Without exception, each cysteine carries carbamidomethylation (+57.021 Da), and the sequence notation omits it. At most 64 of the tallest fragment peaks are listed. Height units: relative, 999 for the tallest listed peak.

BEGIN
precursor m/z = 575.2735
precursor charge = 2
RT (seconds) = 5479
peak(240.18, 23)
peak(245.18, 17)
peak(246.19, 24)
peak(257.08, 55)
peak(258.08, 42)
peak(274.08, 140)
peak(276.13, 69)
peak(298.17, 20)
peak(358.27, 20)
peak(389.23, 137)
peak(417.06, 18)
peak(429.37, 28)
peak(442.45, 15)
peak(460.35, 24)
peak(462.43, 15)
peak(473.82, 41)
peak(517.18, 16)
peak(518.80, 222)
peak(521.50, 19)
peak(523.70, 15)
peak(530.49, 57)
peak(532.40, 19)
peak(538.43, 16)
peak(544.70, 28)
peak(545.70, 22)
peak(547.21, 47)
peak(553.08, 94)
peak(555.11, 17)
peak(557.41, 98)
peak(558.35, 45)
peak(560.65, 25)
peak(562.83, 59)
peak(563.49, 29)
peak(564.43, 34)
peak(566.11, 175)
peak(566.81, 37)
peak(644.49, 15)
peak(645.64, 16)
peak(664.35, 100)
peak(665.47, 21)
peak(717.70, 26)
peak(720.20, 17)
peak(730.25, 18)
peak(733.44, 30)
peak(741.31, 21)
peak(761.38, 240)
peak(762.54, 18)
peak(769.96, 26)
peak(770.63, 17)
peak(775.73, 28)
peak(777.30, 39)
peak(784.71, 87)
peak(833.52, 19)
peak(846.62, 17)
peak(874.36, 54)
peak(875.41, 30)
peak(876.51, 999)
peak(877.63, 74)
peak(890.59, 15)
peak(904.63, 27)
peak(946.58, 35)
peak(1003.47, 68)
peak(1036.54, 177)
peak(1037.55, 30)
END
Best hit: LCDWWLEK
Confidence: almost certain
PTMs: only the fixed ones
Mass error: -0.0 ppm
Explained intensity: 62%
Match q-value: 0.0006
Source protein: SPbeta prophage-derived pesticidal crystal protein-like YokG (yokG, O32000)
Protein positions: 80-87
Residues the ladder does not order: W4-L6
Fragment annotation: a2 = 246.19, b2 = 274.08, y2 = 276.13, y3 or b3 = 389.23, y7^2 = 518.80, a4 = 547.21, precursor-18^2 = 566.11, y5 = 761.38, y5 iso1 = 762.54, b6 = 874.36, b6 iso1 = 875.41, y6 = 876.51, y6 iso1 = 877.63, b7 = 1003.47, y7 = 1036.54, y7 iso1 = 1037.55

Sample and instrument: The sample was taken from Bacillus subtilis subsp. subtilis str. 168. Protease used: trypsin. How were the ions fragmented? By CID. Fragment m/z values are accurate only to about 0.5.